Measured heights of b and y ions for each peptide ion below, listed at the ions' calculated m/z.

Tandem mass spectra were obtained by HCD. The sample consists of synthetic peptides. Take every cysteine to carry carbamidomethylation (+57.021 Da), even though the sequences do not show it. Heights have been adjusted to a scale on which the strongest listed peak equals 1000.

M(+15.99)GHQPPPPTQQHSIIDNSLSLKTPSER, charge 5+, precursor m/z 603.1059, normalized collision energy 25
751.061 / 1000 = y(20)³⁺; 783.412 / 623 = y(21)³⁺; 332.647 / 590 = b(6)²⁺; 567.234 / 234 = b(5); 284.121 / 215 = b(5)²⁺; 470.182 / 172 = b(4);
381.174 / 123 = b(7)²⁺; 815.763 / 96 = y(22)³⁺; 718.710 / 85 = y(19)³⁺; 589.294 / 64 = y(5); 717.389 / 51 = y(6); 730.391 / 43 = y(13)²⁺;
830.449 / 36 = y(15)²⁺; 830.473 / 36 = y(7); 488.246 / 33 = y(4); 664.287 / 31 = b(6); 616.336 / 31 = y(11)²⁺; 235.594 / 30 = b(4)²⁺;
917.505 / 29 = y(8); 459.256 / 29 = y(8)²⁺; 786.933 / 23 = y(14)²⁺; 673.849 / 23 = y(12)²⁺; 342.123 / 21 = b(3); 898.979 / 18 = y(16)²⁺;
685.027 / 16 = y(18)³⁺; 848.114 / 16 = y(23)³⁺; 175.119 / 15 = y(1); 559.314 / 14 = y(10)²⁺; 963.008 / 13 = y(17)²⁺; 642.341 / 6 = y(17)³⁺;
480.224 / 6 = b(9)²⁺; 359.198 / 6 = y(6)²⁺

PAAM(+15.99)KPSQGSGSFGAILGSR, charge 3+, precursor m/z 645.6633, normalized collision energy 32
673.399 / 1000 = y(7); 432.257 / 458 = y(4); 820.468 / 433 = y(8); 169.097 / 395 = b(2); 964.521 / 342 = y(10); 545.341 / 324 = y(5);
1108.575 / 312 = y(12); 319.172 / 300 = y(3); 919.465 / 272 = y(19)²⁺; 1420.718 / 249 = y(15); 616.378 / 245 = y(6); 884.429 / 244 = b(9);
240.134 / 224 = b(3); 907.500 / 183 = y(9); 387.170 / 166 = b(4); 710.863 / 157 = y(15)²⁺; 883.946 / 148 = y(18)²⁺; 175.119 / 147 = y(1);
1051.553 / 143 = y(11); 515.265 / 141 = b(5); 774.910 / 134 = y(16)²⁺; 848.428 / 115 = y(17)²⁺; 695.825 / 108 = b(15)²⁺; 827.408 / 70 = b(8);
262.151 / 64 = y(2); 514.745 / 48 = b(11)²⁺; 558.261 / 46 = b(12)²⁺; 752.367 / 45 = b(16)²⁺; 631.795 / 44 = b(13)²⁺; 699.349 / 42 = b(7)

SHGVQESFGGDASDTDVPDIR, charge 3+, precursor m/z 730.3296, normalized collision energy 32
288.203 / 1000 = y(2); 500.283 / 716 = y(4); 599.351 / 434 = y(5); 1017.485 / 297 = y(9); 930.453 / 296 = y(8); 815.426 / 285 = y(7);
714.378 / 284 = y(6); 638.289 / 206 = b(6); 725.321 / 204 = b(7); 1101.460 / 156 = b(11); 509.246 / 144 = y(9)²⁺; 509.247 / 144 = b(5);
381.188 / 144 = b(4); 175.119 / 136 = y(1); 872.390 / 133 = b(8); 551.233 / 128 = b(11)²⁺; 225.098 / 118 = b(2); 282.120 / 92 = b(3);
1172.497 / 87 = b(12); 929.411 / 86 = b(9); 986.433 / 63 = b(10); 1088.522 / 63 = y(10); 250.645 / 54 = y(4)²⁺; 403.230 / 40 = y(3);
1317.592 / 33 = y(13); 465.209 / 33 = b(9)²⁺; 1260.570 / 32 = y(12); 1203.549 / 30 = y(11); 586.752 / 28 = b(12)²⁺; 1259.529 / 20 = b(13);
1590.630 / 17 = b(16); 687.781 / 15 = b(14)²⁺; 795.819 / 14 = b(16)²⁺; 1374.556 / 14 = b(14); 493.720 / 12 = b(10)²⁺; 319.648 / 10 = b(6)²⁺

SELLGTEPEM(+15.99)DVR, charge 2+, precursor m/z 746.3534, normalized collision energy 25
330.166 / 1000 = b(3); 1049.457 / 930 = y(9); 762.345 / 876 = y(6); 217.082 / 404 = b(2); 891.388 / 274 = y(7); 992.435 / 245 = y(8);
443.250 / 225 = b(4); 1162.541 / 209 = y(10); 581.774 / 202 = y(10)²⁺; 638.316 / 168 = y(11)²⁺; 274.187 / 130 = y(2); 730.362 / 95 = b(7);
500.271 / 73 = b(5); 601.319 / 68 = b(6); 175.119 / 43 = y(1); 525.232 / 36 = y(9)²⁺; 1275.625 / 31 = y(11); 389.214 / 22 = y(3);
381.676 / 22 = y(6)²⁺; 536.250 / 21 = y(4); 665.292 / 15 = y(5); 496.721 / 13 = y(8)²⁺; 1218.519 / 7 = b(11); 446.197 / 6 = y(7)²⁺;
1317.588 / 6 = b(12); 956.457 / 2 = b(9); 702.837 / 2 = y(12)²⁺; 1103.493 / 2 = b(10)

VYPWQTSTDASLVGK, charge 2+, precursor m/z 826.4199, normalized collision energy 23
695.354 / 1000 = y(13)²⁺; 776.886 / 68 = y(14)²⁺; 1106.569 / 58 = y(11); 978.510 / 56 = y(10); 1389.701 / 52 = y(13); 877.463 / 46 = y(9);
263.139 / 43 = b(2); 204.134 / 30 = y(2); 1292.648 / 21 = y(12); 790.430 / 18 = y(8); 674.330 / 15 = b(5); 775.377 / 12 = b(6);
303.203 / 10 = y(3); 360.192 / 9 = b(3); 574.356 / 6 = y(6); 503.319 / 5 = y(5); 1448.706 / 5 = b(13); 147.113 / 4 = y(1);
646.828 / 4 = y(12)²⁺

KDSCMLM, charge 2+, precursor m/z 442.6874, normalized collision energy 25
622.232 / 1000 = b(5); 150.058 / 865 = y(1); 735.316 / 636 = b(6); 491.192 / 443 = b(4); 263.142 / 185 = y(2); 244.129 / 67 = b(2);
331.161 / 24 = b(3); 246.100 / 21 = b(4)²⁺; 311.620 / 15 = b(5)²⁺

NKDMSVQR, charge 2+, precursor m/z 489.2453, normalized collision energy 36
735.345 / 1000 = y(6); 620.318 / 749 = y(5); 489.278 / 425 = y(4); 175.119 / 345 = y(1); 245.143 / 138 = y(4)²⁺; 243.145 / 109 = b(2);
358.172 / 76 = b(3)

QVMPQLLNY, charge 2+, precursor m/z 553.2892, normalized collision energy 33
182.081 / 1000 = y(1); 584.286 / 992 = b(5); 697.370 / 933 = b(6); 296.124 / 788 = y(2); 228.134 / 615 = b(2); 359.175 / 455 = b(3);
456.228 / 160 = b(4); 810.454 / 152 = b(7); 747.404 / 103 = y(6); 924.497 / 70 = b(8)

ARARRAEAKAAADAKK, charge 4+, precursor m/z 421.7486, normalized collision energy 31
446.916 / 1000 = b(13)³⁺; 470.596 / 806 = b(14)³⁺; 384.895 / 707 = b(11)³⁺; 669.871 / 671 = b(13)²⁺; 505.802 / 602 = b(9)²⁺; 147.113 / 597 = y(1);
513.294 / 561 = b(15)³⁺; 705.390 / 550 = b(14)²⁺; 532.309 / 520 = y(5); 337.537 / 510 = b(9)³⁺; 346.245 / 433 = y(3); 361.216 / 426 = b(10)³⁺;
603.346 / 395 = y(6); 408.574 / 361 = b(12)³⁺; 461.272 / 316 = y(4); 541.320 / 286 = b(10)²⁺; 302.177 / 220 = y(6)²⁺; 674.383 / 202 = y(7);
441.754 / 201 = b(8)²⁺; 612.358 / 144 = b(12)²⁺; 275.208 / 141 = y(2); 406.236 / 136 = b(7)²⁺; 266.658 / 104 = y(5)²⁺

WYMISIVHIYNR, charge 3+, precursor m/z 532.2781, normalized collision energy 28
623.342 / 1000 = y(10)²⁺; 704.874 / 476 = y(11)²⁺; 557.822 / 449 = y(9)²⁺; 501.280 / 379 = y(8)²⁺; 702.368 / 364 = y(5); 565.309 / 250 = y(4);
1001.553 / 245 = y(8); 801.437 / 228 = y(6); 452.225 / 212 = y(3); 350.150 / 183 = b(2); 351.688 / 164 = y(5)²⁺; 457.764 / 89 = y(7)²⁺;
401.222 / 80 = y(6)²⁺; 175.119 / 72 = y(1); 914.521 / 69 = y(7); 1114.637 / 56 = y(9); 289.162 / 50 = y(2); 481.190 / 35 = b(3)

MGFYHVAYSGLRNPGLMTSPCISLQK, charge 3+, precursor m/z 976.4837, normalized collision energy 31
1097.061 / 1000 = y(20)²⁺; 735.328 / 701 = b(6); 636.260 / 684 = b(5); 1146.596 / 590 = y(21)²⁺; 336.138 / 463 = b(3); 475.287 / 417 = y(4);
845.455 / 351 = y(7); 1061.543 / 311 = y(19)²⁺; 275.171 / 301 = y(2); 882.438 / 291 = b(16)²⁺; 1215.125 / 276 = y(22)²⁺; 806.365 / 259 = b(7);
980.011 / 224 = y(18)²⁺; 388.255 / 218 = y(3); 1041.998 / 214 = b(19)²⁺; 147.113 / 213 = y(1); 932.487 / 179 = y(8); 998.482 / 156 = b(18)²⁺;
969.429 / 154 = b(8); 825.896 / 146 = b(15)²⁺; 1170.540 / 146 = b(21)²⁺; 748.859 / 141 = b(13)²⁺; 1164.575 / 141 = y(10); 947.958 / 127 = b(17)²⁺;
189.069 / 122 = b(2); 1431.733 / 105 = y(13); 936.495 / 89 = y(17)²⁺; 1296.657 / 83 = y(23)²⁺; 691.837 / 73 = b(12)²⁺; 588.372 / 67 = y(5);
1270.598 / 67 = b(23)²⁺; 1277.659 / 64 = y(11); 1227.082 / 52 = b(22)²⁺; 1496.710 / 51 = b(13); 851.442 / 48 = y(15)²⁺; 499.201 / 45 = b(4);
1391.169 / 44 = b(25)²⁺; 797.385 / 42 = b(14)²⁺; 1382.667 / 40 = b(12); 748.402 / 36 = y(6); 1090.524 / 36 = b(20)²⁺; 1056.461 / 34 = b(9)

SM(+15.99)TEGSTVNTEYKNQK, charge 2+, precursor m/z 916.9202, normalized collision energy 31
1368.675 / 1000 = y(12); 1024.506 / 992 = y(8); 235.075 / 831 = b(2); 680.373 / 629 = y(5); 1224.622 / 596 = y(10); 389.214 / 477 = y(3);
1123.574 / 465 = y(9); 517.309 / 427 = y(4); 1497.718 / 347 = y(13); 910.463 / 339 = y(7); 336.122 / 337 = b(3); 809.415 / 334 = y(6);
1311.654 / 300 = y(11); 1598.766 / 299 = y(14); 275.171 / 226 = y(2)